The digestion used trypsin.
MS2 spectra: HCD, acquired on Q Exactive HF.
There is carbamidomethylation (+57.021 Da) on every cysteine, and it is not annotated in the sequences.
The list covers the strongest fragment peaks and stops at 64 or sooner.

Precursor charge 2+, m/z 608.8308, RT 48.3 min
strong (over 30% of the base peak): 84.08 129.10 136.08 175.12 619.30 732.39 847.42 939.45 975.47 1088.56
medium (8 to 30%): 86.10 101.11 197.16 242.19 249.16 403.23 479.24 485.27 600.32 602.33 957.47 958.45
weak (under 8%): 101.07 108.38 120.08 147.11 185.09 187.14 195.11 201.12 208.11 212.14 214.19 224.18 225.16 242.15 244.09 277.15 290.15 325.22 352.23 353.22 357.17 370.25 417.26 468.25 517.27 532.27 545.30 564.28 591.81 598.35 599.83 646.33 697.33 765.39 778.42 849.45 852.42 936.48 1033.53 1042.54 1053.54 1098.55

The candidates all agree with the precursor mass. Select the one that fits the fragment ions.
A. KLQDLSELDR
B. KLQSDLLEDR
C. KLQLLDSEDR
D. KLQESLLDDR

Chosen: A (KLQDLSELDR).

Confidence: 99%
Assigned peaks:
84.08: Imm-K-NH3
975.47: y8
1088.56: y9
847.42: y7
175.12: y1
732.39: y6
619.30: y5
86.10: Imm-L/I
958.45: y8-NH3
600.32: precursor-NH3++
242.19: b2
403.23: y3
485.27: b4
479.24: y8-H2O++
101.11: a1
957.47: y8-H2O
352.23: b3-H2O
224.18: b2-H2O
370.25: b3
532.27: y4
357.17: int LQD
599.83: precursor-H2O++
1042.54: b9
225.16: b2-NH3
101.07: Imm-Q
598.35: b5
353.22: b3-NH3
290.15: y2
214.19: a2
242.15: int LQ
201.12: int LS
244.09: int QD
468.25: b4-NH3
Probably co-isolated: LAPSATLAMSQK, charge 2, m/z 609.33; its peaks: y1 147.11, y5 564.28, y7 778.42, y8 849.45, y9 936.48, y10 1033.53